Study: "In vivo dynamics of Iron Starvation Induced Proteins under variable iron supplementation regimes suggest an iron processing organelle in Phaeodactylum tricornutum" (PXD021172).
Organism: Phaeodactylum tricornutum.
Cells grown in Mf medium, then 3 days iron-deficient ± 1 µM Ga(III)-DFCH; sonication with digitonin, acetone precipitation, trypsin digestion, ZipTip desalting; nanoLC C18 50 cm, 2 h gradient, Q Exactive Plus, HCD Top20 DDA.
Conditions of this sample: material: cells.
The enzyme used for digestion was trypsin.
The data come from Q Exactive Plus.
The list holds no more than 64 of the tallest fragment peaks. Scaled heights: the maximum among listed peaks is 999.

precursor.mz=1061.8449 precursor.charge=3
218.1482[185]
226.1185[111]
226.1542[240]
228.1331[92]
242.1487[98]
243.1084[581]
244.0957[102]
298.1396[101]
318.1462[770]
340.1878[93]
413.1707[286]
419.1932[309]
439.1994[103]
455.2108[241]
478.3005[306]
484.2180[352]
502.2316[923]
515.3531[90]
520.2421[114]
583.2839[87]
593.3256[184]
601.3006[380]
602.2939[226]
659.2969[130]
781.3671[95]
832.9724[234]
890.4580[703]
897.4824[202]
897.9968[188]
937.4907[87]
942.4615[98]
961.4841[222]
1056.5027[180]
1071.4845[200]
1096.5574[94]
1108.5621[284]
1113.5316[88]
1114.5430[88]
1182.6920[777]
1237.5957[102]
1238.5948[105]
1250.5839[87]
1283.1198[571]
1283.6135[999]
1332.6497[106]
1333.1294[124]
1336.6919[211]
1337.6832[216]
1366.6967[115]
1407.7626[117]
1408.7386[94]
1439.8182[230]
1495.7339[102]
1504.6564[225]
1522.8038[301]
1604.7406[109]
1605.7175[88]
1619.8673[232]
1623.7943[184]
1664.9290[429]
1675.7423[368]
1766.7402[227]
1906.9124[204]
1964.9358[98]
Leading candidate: [Carbamidomethyl]-LM[Oxidation]TTVPLEDFGPWEEKEFAPEADFLAK (90%)
Mods: carbamidomethylation on the N-terminus and oxidation on M2
Elemental formula: C147H215N31O46S
Monoisotopic mass: 3182.5158 Da
Cleavages seen: 13 of 26
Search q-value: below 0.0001
Source protein: Uncharacterized protein (PHATRDRAFT_47103, B7G2G3)
Protein positions: 101-127
Organism: Phaeodactylum tricornutum
Precursor neutral mass: 3182.513 Da
Fragment assignments:
218.1482[185] y2
226.1185[111] ?
226.1542[240] ?
228.1331[92] ?
242.1487[98] ?
243.1084[581] ?
244.0957[102] ?
298.1396[101] int. APE
318.1462[770] b2
340.1878[93] int. PLE
413.1707[286] ?
419.1932[309] b3
439.1994[103] ?
455.2108[241] int. PLED
478.3005[306] y4
484.2180[352] ?
502.2316[923] b4-H2O
515.3531[90] ?
520.2421[114] b4
583.2839[87] ?
593.3256[184] y5
601.3006[380] b5-H2O
602.2939[226] ?
659.2969[130] int. PLEDFG
781.3671[95] ?
832.9724[234] ?
890.4580[703] y8
897.4824[202] ?
897.9968[188] ?
937.4907[87] ?
942.4615[98] ?
961.4841[222] y9
1056.5027[180] ?
1071.4845[200] ?
1096.5574[94] ?
1108.5621[284] y10
1113.5316[88] ?
1114.5430[88] ?
1182.6920[777] ?
1237.5957[102] y11
1238.5948[105] y11+i
1250.5839[87] ?
1283.1198[571] y22²⁺
1283.6135[999] y22²⁺+i
1332.6497[106] y23²⁺
1333.1294[124] ?
1336.6919[211] ?
1337.6832[216] ?
1366.6967[115] ?
1407.7626[117] ?
1408.7386[94] ?
1439.8182[230] ?
1495.7339[102] ?
1504.6564[225] ?
1522.8038[301] ?
1604.7406[109] ?
1605.7175[88] ?
1619.8673[232] ?
1623.7943[184] y14
1664.9290[429] ?
1675.7423[368] ?
1766.7402[227] ?
1906.9124[204] y16
1964.9358[98] ?